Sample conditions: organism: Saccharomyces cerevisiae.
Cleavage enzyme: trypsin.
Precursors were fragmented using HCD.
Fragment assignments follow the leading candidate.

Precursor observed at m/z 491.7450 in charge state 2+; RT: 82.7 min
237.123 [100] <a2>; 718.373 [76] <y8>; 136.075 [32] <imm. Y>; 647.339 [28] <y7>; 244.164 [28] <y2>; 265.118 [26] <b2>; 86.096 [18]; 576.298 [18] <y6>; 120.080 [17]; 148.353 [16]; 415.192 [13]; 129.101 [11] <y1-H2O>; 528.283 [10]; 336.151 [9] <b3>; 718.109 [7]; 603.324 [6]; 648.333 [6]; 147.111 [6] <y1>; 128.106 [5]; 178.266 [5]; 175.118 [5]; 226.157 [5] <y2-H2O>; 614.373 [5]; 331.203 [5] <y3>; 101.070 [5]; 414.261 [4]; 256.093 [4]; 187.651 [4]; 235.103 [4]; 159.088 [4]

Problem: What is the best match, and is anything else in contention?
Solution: TYAAGSTSPK
Confidence: confident, 99%